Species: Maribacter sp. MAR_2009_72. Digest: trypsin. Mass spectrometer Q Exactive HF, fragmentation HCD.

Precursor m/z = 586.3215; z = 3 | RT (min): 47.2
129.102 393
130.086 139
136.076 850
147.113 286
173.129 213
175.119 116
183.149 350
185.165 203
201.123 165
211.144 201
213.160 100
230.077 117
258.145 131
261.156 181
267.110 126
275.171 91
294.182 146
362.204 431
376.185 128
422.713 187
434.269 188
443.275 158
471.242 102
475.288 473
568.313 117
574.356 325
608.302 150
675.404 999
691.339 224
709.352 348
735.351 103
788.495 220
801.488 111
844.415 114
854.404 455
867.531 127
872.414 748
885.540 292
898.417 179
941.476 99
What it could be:
1. LVEHETYPLTVLSQK (confident)
Chemical formula: C80H129N19O25 | Error: +1.1 ppm | Intensity explained: 84% | Bond coverage: 11 of 14 | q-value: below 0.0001 | Residues whose order the peaks leave open: L1-V2, E3-E5
Fragment ions:
y1-H2O: 129.102
y1-NH3: 130.086
imm(Y): 136.076
y1: 147.113
internal TV-CO: 173.129
internal PL-CO: 183.149
a2: 185.165
internal TV: 201.123
internal PL: 211.144
b2: 213.160
y2-NH3: 258.145
internal EH: 267.110
y2: 275.171
y3: 362.204
y8-H2O++: 434.269
y8++: 443.275
y4: 475.288
y5: 574.356
b5: 608.302
y6: 675.404
b6-H2O: 691.339
b6: 709.352
y7: 788.495
a7: 844.415
b7-H2O: 854.404
y8-H2O: 867.531
b7: 872.414
y8: 885.540